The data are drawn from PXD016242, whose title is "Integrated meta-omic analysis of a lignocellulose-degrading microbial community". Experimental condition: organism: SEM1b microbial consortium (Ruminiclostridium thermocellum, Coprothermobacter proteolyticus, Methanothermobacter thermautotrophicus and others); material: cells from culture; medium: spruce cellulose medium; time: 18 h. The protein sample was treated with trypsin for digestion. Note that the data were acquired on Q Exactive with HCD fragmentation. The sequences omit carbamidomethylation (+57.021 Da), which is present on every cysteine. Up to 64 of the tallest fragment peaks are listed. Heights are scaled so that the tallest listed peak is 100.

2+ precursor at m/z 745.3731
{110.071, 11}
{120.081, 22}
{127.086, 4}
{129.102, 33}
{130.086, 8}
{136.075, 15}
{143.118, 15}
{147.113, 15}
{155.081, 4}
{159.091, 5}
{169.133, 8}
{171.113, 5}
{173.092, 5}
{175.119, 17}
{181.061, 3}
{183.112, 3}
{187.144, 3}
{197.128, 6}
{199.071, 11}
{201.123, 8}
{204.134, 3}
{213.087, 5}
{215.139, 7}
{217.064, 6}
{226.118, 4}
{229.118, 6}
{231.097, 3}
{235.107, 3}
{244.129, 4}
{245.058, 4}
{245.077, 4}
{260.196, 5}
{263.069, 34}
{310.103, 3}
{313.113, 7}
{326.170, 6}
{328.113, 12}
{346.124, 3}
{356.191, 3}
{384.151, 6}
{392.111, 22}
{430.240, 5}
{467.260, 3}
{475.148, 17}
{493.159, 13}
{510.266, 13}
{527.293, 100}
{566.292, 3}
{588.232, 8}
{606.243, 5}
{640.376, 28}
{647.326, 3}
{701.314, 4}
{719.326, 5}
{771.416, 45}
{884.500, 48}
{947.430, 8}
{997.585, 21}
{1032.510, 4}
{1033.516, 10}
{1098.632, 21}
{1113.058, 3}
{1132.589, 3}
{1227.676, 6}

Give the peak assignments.
127.086 (internal-PG-CO) | 155.081 (internal-PG) | 175.119 (y1) | 187.144 (internal-TL-CO) | 197.128 (internal-TL-H2O) | 199.071 (b2-CH4SO) | 213.087 (internal-ET-H2O) | 215.139 (internal-TL) | 231.097 (internal-ET) | 245.058 (b2-H2O) | 245.077 (internal-DE) | 263.069 (b2) | 328.113 (b3-CH4SO) | 346.124 (internal-DET) | 356.191 (y3-NH3) | 392.111 (b3) | 430.240 (y4) | 475.148 (b4-H2O) | 493.159 (b4) | 510.266 (y5-NH3) | 527.293 (y5) | 588.232 (b5-H2O) | 606.243 (b5) | 640.376 (y6) | 701.314 (b6-H2O) | 719.326 (b6) | 771.416 (y7) | 884.500 (y8) | 997.585 (y9) | 1098.632 (y10) | 1227.676 (y11)

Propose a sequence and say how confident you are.
M[Oxidation]DETLLMIPGPTR
How sure: very strong
Competing matches: -

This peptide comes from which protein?
Alanine--glyoxylate aminotransferase family protein (HA285_06105, A0A7J4MWL7, Methanothermobacter thermautotrophicus), residues 1 to 13; it is shared, with other genes numbering 2.